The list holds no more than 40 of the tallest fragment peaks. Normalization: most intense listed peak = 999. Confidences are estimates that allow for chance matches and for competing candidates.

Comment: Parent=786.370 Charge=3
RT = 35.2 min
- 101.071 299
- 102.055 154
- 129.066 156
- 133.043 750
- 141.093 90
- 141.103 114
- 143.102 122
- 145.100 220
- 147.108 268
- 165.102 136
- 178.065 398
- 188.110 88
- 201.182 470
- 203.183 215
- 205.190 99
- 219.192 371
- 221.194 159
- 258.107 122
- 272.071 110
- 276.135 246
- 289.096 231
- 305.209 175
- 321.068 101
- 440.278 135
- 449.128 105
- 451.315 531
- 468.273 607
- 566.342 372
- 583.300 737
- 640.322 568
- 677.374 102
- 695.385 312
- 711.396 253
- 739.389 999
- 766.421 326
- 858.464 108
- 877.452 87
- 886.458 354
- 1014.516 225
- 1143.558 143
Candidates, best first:
* (itraq8)-YN(deam)GVFQEC(cam)C(cam)QAEDK(itraq8) (prob. 0.99)
Mods: an iTRAQ 8-plex tag on the N-terminus, deamidation on N2, carbamidomethylation on C8, carbamidomethylation on C9 and an iTRAQ 8-plex tag on K14 | Molecular formula: C86[13C]14H153N25[15N]2O34S2 | Theoretical neutral mass: 2356.0925 Da | Matched intensity: 73% | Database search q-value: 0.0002
Identified fragments: 101.071 imm. Q, 102.055 imm. E, 133.043 imm. C(cam), 258.107 internal-QE, 276.135 internal-FQ, 289.096 internal-C(cam)Q, 305.209 whole tag, 321.068 internal-C(cam)C(cam), 440.278 a(1), 449.128 internal-C(cam)C(cam)Q, 451.315 y(1), 468.273 b(1), 566.342 y(2), 583.300 b(2), 640.322 b(3), 677.374 y(3)-H2O, 695.385 y(3), 711.396 a(4), 739.389 b(4), 766.421 y(4), 858.464 a(5), 877.452 y(5)-NH3, 886.458 b(5), 1014.516 b(6), 1143.558 b(7)

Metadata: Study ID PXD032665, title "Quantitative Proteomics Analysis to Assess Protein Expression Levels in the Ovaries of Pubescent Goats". The biological material was derived from Capra hircus. Experimental condition: strain: Anhui white goat; material: ovary; itraq mix: prepubertal and pubertal ovaries. The proteins had been digested by trypsin. Data were collected on Q Exactive HF.